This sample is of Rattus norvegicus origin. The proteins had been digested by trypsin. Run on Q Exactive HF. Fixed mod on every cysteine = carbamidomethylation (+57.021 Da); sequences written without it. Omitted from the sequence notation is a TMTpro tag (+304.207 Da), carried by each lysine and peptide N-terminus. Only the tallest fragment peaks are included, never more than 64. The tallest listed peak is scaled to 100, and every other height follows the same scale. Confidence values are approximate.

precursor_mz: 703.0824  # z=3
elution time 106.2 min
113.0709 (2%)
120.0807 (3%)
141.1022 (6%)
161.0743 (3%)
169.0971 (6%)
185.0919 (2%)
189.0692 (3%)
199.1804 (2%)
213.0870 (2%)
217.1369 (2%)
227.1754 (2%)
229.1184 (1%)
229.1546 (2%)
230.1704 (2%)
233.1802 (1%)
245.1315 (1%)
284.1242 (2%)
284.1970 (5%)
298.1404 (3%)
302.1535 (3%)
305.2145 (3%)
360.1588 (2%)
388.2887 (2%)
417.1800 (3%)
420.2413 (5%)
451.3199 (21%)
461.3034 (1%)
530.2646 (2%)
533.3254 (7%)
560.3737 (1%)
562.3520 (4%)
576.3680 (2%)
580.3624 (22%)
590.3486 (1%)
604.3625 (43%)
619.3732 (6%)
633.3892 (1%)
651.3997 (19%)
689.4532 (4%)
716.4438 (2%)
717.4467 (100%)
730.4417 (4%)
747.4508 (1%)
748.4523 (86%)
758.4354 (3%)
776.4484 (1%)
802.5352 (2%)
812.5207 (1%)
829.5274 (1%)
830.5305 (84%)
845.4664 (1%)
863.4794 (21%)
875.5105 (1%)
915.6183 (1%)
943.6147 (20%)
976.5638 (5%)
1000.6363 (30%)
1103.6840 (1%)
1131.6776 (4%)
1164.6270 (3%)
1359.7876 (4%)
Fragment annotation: b_4 at 717.45, y_4 at 748.45, b_5 at 830.53, b_3 at 604.36, b_7 at 1000.64, y_2 at 580.36, y_5 at 863.48, y_1 at 451.32, b_6 at 943.61, y_3 at 651.40, b_2 at 533.33, int(PA-CO) at 141.10, int(PA) at 169.10, b_1 at 420.24, int(LLG) at 284.20, y_6 at 976.56, a_4 at 689.45, y_2-H2O at 562.35, b_10 at 1359.79, b_8 at 1131.68, y_4-H2O at 730.44, int(GM-CO) at 161.07, int(GM) at 189.07, tag ion at 305.21, int(PAE) at 298.14, int(GMLD) at 417.18, int(LGM) at 302.15, y_8 at 1164.63, int(IL) at 227.18, int(MLD) at 360.16, a_5 at 802.54, a_3 at 576.37, int(DPA) at 284.12, int(DP) at 213.09, int(ML-CO) at 217.14, int(IL-CO) at 199.18, int(DP-CO) at 185.09, int(LD) at 229.12, a_8 at 1103.68, b_5-H2O at 812.52, y_5-H2O at 845.47, a_6 at 915.62, y_3-H2O at 633.39, int(ML) at 245.13
Top hit: DLAILLGMLDPAEK (secure, 99%)
Cleavages seen: 13 of 13
Measured neutral mass: 2106.225 Da
Stretches of unproven order: none